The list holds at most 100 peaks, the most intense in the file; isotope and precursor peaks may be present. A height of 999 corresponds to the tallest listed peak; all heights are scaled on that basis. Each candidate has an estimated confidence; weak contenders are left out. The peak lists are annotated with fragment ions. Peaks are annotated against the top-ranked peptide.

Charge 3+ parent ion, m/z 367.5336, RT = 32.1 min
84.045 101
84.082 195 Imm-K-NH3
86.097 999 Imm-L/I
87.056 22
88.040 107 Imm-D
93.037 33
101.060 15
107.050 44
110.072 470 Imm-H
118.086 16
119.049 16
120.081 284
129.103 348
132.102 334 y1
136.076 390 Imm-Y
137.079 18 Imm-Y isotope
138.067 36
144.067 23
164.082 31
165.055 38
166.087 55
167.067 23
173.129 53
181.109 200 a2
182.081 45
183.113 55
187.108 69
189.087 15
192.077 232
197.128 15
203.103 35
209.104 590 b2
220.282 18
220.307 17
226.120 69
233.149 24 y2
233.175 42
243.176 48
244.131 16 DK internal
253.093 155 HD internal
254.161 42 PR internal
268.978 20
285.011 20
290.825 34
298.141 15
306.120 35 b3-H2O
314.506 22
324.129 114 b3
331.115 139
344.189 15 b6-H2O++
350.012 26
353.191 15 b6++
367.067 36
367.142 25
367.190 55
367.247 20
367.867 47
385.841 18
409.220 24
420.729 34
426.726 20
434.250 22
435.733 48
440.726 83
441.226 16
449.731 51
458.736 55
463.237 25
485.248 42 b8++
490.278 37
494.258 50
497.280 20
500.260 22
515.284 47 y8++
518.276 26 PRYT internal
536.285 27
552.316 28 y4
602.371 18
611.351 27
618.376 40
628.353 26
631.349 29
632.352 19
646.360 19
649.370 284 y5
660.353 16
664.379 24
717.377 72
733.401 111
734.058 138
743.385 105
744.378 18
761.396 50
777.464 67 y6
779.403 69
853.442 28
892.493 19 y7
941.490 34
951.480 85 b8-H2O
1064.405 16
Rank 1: AHDKPRYTL
Estimated probability: 0.99
Mods: none; Elemental formula: C49H77N15O14; Theoretical neutral mass: 1099.5774 Da; Precursor mass error: +1.4 ppm; Intensity explained: 54%; From protein: Heat shock protein 75 kDa, mitochondrial (TRAP1, Q12931); Protein positions: 321-329

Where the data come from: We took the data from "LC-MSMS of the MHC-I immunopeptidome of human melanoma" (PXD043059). The material is from Homo sapiens. Conditions of this sample: extract: MHC class I immunoprecipitated peptides. Keep in mind that nobody digested this sample with a protease before measuring it. Mass spectrometer used: orbitrap.